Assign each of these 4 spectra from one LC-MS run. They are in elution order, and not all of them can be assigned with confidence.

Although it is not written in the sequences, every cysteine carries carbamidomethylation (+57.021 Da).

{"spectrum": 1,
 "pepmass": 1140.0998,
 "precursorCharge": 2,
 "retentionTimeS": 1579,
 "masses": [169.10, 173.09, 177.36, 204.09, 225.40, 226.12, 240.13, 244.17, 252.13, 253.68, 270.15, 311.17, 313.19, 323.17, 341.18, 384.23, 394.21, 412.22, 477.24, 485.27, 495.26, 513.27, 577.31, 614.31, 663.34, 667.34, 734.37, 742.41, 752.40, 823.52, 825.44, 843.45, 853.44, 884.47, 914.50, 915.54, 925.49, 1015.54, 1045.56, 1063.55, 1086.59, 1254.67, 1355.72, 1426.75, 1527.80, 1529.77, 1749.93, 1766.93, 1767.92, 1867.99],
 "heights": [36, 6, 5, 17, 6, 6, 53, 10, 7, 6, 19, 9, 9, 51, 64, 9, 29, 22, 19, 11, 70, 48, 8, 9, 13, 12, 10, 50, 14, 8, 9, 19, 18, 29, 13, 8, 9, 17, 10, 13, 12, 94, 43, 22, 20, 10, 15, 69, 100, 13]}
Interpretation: ATPAATPAATATPAATATPAATGTPK
Est. probability: 0.99
Elemental formula: C98H163N27O35; Bond coverage: 15 of 25; Precursor neutral mass: 2278.185 Da
Marked peaks: 169.10 = internal PA; 173.09 = b2; 240.13 = internal PAA; 244.17 = y2; 252.13 = b3-H2O; 270.15 = b3; 313.19 = a4; 323.17 = b4-H2O; 341.18 = b4; 384.23 = y4-H2O; 394.21 = b5-H2O; 412.22 = b5; 485.27 = y5-H2O; 495.26 = b6-H2O; 513.27 = b6; 663.34 = b8-H2O; 742.41 = y8; 752.40 = b9; 843.45 = y9; 853.44 = b10; 914.50 = y10; 925.49 = y21-H2O(2+); 1015.54 = y11; 1086.59 = y12; 1254.67 = y14; 1355.72 = y15; 1426.75 = y16; 1527.80 = y17; 1766.93 = y20; 1767.92 = y20 M+1; 1867.99 = y21

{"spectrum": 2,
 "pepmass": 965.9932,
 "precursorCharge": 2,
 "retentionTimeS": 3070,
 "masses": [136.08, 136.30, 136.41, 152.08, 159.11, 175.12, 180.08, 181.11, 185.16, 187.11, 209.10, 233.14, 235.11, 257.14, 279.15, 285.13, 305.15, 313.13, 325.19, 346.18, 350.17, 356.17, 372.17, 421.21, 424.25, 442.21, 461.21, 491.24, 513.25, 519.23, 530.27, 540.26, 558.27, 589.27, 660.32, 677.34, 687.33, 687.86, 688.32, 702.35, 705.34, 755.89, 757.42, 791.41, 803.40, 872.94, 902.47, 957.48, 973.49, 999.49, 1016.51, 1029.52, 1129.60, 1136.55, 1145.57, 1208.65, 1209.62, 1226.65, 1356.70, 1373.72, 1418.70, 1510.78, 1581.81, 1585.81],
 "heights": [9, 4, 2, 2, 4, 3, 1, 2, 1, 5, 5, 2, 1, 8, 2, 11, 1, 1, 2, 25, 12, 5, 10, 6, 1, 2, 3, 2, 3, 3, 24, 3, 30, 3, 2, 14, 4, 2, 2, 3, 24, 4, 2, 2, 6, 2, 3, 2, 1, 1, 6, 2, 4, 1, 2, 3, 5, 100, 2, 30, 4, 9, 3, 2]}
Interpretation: SVYAHFPINVTLQDGNR
Est. probability: 0.99
Elemental formula: C86H131N25O26; Bond coverage: 14 of 16; Precursor neutral mass: 1929.972 Da
Marked peaks: 136.08 = Imm-Y; 159.11 = a2; 175.12 = y1; 181.11 = internal AH-CO; 187.11 = b2; 209.10 = internal AH; 235.11 = internal YA; 257.14 = internal HF-CO; 285.13 = internal HF; 325.19 = internal PIN; 346.18 = y3; 350.17 = b3; 356.17 = internal AHF; 372.17 = internal YAH; 421.21 = b4; 424.25 = internal PINV; 461.21 = y4; 519.23 = internal YAHF; 530.27 = a5; 540.26 = b5-H2O; 558.27 = b5; 589.27 = y5; 677.34 = a6; 687.33 = b6-H2O; 702.35 = y6; 705.34 = b6; 755.89 = y13(2+); 791.41 = y14(2+); 803.40 = y7; 872.94 = y15(2+); 902.47 = y8; 957.48 = precursor-NH3(2+); 999.49 = y9-NH3; 1016.51 = y9; 1029.52 = b9; 1129.60 = y10; 1208.65 = y11-H2O; 1209.62 = y11-NH3; 1226.65 = y11; 1356.70 = y12-NH3; 1373.72 = y12; 1510.78 = y13; 1581.81 = y14; 1585.81 = b14

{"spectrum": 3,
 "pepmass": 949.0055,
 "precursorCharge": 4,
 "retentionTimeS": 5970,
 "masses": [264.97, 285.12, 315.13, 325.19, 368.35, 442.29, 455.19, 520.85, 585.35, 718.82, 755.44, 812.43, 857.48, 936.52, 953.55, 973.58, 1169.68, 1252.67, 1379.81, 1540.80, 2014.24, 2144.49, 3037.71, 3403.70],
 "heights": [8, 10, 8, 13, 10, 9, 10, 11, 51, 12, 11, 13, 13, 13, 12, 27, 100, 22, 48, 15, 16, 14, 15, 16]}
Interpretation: LSNTLNTLLVDLGLDDDEGTNAEPIPVQNVTASILK
Est. probability: 0.60
Precursor neutral mass: 3791.993 Da
Marked peaks: 315.13 = internal NAE; 325.19 = internal PVQ; 442.29 = y4-H2O; 585.35 = y11(2+); 857.48 = b8; 953.55 = b9-NH3; 973.58 = y9; 1169.68 = y11; 1379.81 = y13; 3403.70 = b33-NH3

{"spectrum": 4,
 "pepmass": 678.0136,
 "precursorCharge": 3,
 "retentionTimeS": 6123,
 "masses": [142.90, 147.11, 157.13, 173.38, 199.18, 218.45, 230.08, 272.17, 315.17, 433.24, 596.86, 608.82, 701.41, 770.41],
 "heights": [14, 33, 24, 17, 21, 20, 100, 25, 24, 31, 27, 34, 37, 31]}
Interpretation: DNLVTCLADLFHSIASQK
Est. probability: 0.90
Elemental formula: C88H142N24O29S; Bond coverage: 5 of 17; Precursor neutral mass: 2031.019 Da
Marked peaks: 147.11 = y1; 230.08 = b2; 315.17 = a3; 433.24 = y4; 608.82 = y11(2+); 770.41 = y7

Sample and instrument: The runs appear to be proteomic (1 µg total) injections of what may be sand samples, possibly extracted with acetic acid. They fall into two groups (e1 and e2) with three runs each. The proteins had been digested by trypsin. Fragmented by HCD.